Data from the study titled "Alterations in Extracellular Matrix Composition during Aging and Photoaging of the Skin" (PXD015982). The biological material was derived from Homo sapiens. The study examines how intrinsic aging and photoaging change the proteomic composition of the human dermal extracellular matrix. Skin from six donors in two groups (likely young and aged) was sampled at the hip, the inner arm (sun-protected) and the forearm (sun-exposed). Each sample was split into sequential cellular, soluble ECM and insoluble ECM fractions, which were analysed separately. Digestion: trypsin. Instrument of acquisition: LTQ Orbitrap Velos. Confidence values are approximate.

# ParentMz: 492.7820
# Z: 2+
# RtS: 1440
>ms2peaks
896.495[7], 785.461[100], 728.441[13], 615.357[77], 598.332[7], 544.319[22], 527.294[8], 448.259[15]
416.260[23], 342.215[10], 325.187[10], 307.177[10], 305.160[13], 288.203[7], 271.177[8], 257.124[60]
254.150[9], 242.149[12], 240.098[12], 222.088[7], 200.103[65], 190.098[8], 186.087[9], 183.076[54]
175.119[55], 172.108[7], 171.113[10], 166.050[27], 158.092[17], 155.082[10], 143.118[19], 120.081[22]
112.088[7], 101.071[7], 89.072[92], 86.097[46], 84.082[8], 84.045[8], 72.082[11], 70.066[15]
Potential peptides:
  AQGIAQGAIR (confidence 0.99)
Calculated monoisotopic mass: 983.5512 Da
Error: -1.8 ppm
Matched intensity: 72%
Bond coverage: 7 of 9
Protein match: Laminin subunit beta-2 (LAMB2, P55268)
Taxon: Homo sapiens
Annotated peaks: {"785.461": "y8", "615.357": "y6", "200.103": "b2", "257.124": "b3", "175.119": "y1", "183.076": "b2-NH3", "86.097": "L/I immonium", "416.260": "y4", "544.319": "y5", "143.118": "internal GI-CO", "158.092": "y1-NH3", "728.441": "y7", "240.098": "b3-NH3", "242.149": "internal GIA", "342.215": "y3-NH3", "171.113": "internal GI", "186.087": "internal QG", "271.177": "y2-NH3", "84.045": "Q-NH3 immonium", "527.294": "y5-NH3", "101.071": "Q immonium", "598.332": "y6-NH3", "172.108": "a2", "112.088": "R-NH3 immonium", "896.495": "y9-NH3", "288.203": "y2"}